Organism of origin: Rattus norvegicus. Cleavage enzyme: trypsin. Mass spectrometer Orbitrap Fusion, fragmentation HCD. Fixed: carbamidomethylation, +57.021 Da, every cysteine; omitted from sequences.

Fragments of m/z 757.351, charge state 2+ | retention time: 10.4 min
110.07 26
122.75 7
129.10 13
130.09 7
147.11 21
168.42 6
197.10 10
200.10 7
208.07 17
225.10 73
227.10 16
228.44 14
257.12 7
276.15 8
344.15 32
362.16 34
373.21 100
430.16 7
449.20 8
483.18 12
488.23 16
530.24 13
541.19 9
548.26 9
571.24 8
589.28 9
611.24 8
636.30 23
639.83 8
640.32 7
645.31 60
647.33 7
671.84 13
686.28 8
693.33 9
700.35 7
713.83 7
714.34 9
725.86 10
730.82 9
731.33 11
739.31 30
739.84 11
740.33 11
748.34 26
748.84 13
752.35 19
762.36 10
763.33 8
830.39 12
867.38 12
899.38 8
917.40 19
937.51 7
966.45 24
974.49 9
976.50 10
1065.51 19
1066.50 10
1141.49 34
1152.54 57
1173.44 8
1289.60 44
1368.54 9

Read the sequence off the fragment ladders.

The precursor is at m/z 757.351, its charge is 2+, and its neutral mass is 1512.687 Da.

Here is the y series, read from the C-terminus and starting from water plus a proton (19.018):
y1 147.11: +128.09 = K
y2 276.15: +129.04 = E
y3 373.21: +97.06 = P
y4 488.23: +115.02 = D
y5 589.28: +101.05 = T
y6 752.35: +163.07 = Y
y7 867.38: +115.03 = D
y8 966.45: +99.07 = V
y9 1065.51: +99.06 = V
y10 1152.54: +87.03 = S
y11 1289.60: +137.06 = H
Subtract the last y ion from the whole peptide (MH+): 224.09 = a gap, perhaps H + S

Stepping through the b ions from the N-terminus, beginning from a proton (1.007):
b2 225.10: +224.09 = a gap, perhaps H + S
b3 362.16: +137.06 = H
b4 449.20: +87.04 = S
b5 548.26: +99.06 = V
b6 647.33: +99.07 = V
b7 762.36: +115.03 = D
b(n) 1141.49: +379.13 = an unread stretch
Step from the final b ion to the whole peptide (MH+ - H2O): 354.19 = an unread stretch

These steps get as far as <gap 224.09>HSVVDYTDPEK, leaving the gaps open.

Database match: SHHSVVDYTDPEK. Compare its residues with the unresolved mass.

224.09 Da is SH, whose residues add up to 224.091.
Its calculated mass is 1512.684 Da, and the precursor gives 1512.687.

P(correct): 99%
Peak labels:
110.07 → imm(H)
129.10 → y(1)-H2O
130.09 → y(1)-NH3
147.11 → y(1)
197.10 → a(2)
225.10 → b(2)
227.10 → internal PE
276.15 → y(2)
344.15 → b(3)-H2O
362.16 → b(3)
373.21 → y(3)
449.20 → b(4)
488.23 → y(4)
530.24 → b(5)-H2O
548.26 → b(5)
571.24 → b(10)++
589.28 → y(5)
636.30 → y(11)-H2O++
645.31 → y(11)++
647.33 → b(6)
713.83 → y(12)++
714.34 → y(12)++ 13C
748.34 → precursor-H2O++
748.84 → precursor-NH3++
752.35 → y(6)
762.36 → b(7)
867.38 → y(7)
966.45 → y(8)
1065.51 → y(9)
1141.49 → b(10)
1152.54 → y(10)
1289.60 → y(11)